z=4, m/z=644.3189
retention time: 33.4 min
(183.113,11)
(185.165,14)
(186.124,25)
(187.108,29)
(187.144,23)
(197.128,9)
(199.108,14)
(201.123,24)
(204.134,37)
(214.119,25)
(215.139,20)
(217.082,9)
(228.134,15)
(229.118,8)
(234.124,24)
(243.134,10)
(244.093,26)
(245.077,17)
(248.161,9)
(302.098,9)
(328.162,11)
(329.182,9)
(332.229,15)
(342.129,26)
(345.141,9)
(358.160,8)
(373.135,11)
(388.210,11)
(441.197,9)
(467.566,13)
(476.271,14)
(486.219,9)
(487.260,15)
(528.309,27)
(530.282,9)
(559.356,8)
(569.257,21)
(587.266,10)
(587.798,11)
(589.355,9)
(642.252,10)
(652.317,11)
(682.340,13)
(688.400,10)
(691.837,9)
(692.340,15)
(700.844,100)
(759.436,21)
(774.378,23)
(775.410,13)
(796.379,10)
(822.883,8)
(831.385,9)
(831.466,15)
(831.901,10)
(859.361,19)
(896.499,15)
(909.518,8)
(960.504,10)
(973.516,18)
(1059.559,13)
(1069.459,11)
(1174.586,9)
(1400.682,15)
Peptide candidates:
* AGDELTINVNFPEDYHAENLKGK (almost certain)
Theoretical neutral mass: 2573.2398 Da
Share of listed intensity explained: 68%
Cleavages seen: 15 of 22
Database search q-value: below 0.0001
Source protein: Trigger factor (tig, B6EHK2)
Protein positions: 207-229
Organism: Aliivibrio salmonicida
Peak annotations: 186.124 [y2-H2O] | 187.108 [y2-NH3] | 187.144 [int LT-CO] | 197.128 [int LT-H2O] | 204.134 [y2] | 214.119 [int NV] | 215.139 [int LT] | 217.082 [int DE-CO] | 228.134 [int IN] | 243.134 [int EL] | 244.093 [b3] | 245.077 [int DE] | 302.098 [int GDE] | 328.162 [int NVN] | 329.182 [int TIN] | 332.229 [y3] | 342.129 [int PED] | 345.141 [a4] | 358.160 [int DEL] | 373.135 [b4] | 467.566 [y12+++] | 486.219 [b5] | 530.282 [y9++] | 559.356 [y5] | 569.257 [b6-H2O] | 587.266 [b6] | 587.798 [y10++] | 642.252 [int PEDYH] | 652.317 [y11++] | 682.340 [b7-H2O] | 688.400 [y6] | 691.837 [y12-H2O++] | 700.844 [y12++] | 759.436 [y7] | 774.378 [y13++] | 796.379 [b8-H2O] | 822.883 [y14-NH3++] | 896.499 [y8] | 1059.559 [y9] | 1400.682 [b13]

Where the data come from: The sample comes from Aliivibrio salmonicida LFI1238. Recorded for this sample: strain: LFI1238; medium: minimal medium with 1% beta-chitin as sole carbon source; time: mid-exponential phase. Digestion of the proteins employed trypsin. Fragmentation: HCD; instrument: Q Exactive.